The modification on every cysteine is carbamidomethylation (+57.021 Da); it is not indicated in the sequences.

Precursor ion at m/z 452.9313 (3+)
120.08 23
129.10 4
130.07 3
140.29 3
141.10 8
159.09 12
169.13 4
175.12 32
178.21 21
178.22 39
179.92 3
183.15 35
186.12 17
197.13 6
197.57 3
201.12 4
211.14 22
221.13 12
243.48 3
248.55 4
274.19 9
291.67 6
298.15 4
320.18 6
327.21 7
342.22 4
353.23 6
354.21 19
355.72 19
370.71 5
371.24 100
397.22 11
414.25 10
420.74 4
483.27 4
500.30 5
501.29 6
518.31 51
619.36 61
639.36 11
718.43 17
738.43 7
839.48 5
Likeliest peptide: PLWK[GG]VTFPVR, secure, 99%
Elemental formula: C66H101N17O14 | Calculated monoisotopic mass: 1355.7714 Da | Precursor mass error: +0.5 ppm | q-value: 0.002 | Protein: Purine nucleoside phosphorylase (PNP, P00491) | Position in protein: 92-101 | Neutral mass: 1355.772 Da | Stretches of unproven order: P1-L2
Fragment ions:
- y3, 371.24
- y5, 619.36
- y4, 518.31
- a2, 183.15
- y1, 175.12
- imm F, 120.08
- b2, 211.14
- y3-NH3, 354.21
- y3^2, 186.12
- y6, 718.43
- imm W, 159.09
- b4, 639.36
- b3, 397.22
- y2, 274.19
- b5, 738.43
- y3-H2O, 353.23
- internal-PV, 197.13
- y4-NH3, 501.29
- b4^2, 320.18
- y4-H2O, 500.30
- b6, 839.48
- internal-K[GG]V, 342.22
- internal-PV-CO, 169.13
- internal-VT, 201.12

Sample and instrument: Origin (species): Homo sapiens. Sample conditions: strain: HEK293T; material: cells; genotype: mysterin wild type overexpression; extract: K-ε-GG ubiquitin remnant peptide enrichment. For digestion, trypsin was used. Instrument = Orbitrap Fusion Lumos; fragmentation = HCD.